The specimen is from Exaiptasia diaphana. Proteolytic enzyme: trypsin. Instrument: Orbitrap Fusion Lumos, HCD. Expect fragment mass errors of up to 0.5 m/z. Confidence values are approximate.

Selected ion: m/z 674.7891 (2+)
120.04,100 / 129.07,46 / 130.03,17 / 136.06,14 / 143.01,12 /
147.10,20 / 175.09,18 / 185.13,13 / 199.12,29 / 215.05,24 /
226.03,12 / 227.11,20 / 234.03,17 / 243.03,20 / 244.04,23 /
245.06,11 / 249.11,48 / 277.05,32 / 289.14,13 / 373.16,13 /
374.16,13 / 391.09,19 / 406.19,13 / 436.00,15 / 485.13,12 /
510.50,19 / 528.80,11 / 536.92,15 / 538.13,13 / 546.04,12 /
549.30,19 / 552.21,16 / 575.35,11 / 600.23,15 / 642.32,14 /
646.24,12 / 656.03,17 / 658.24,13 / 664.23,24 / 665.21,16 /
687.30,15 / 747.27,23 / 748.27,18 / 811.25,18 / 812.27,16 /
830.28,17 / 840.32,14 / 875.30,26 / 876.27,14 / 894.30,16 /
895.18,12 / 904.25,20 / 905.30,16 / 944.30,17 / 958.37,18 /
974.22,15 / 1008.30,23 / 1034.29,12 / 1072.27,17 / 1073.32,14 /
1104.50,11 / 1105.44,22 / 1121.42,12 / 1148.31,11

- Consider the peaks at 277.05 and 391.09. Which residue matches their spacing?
  The spacing of 114.04 matches asparagine (N), whose residue mass is 114.04.

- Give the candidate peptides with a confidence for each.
  #1 FENFM[+15.9949]DLM[+15.9949]NR [firm]

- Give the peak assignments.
  y1 175.09, a2 249.11, b2 277.05, y2 289.14, b3-H2O 373.16, b3-NH3 374.16, b3 391.09, y6^2 406.19, y3 436.00, y8^2 536.92, b4 538.13, y4 549.30, y5-H2O 646.24, y5 664.23, y6 811.25, y7 958.37, y8 1072.27

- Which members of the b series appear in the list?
  b2, b3 and b4.

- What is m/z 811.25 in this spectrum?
  That peak, m/z 811.25, is y6: the last 6 residues (MDLMNR), charge 1+.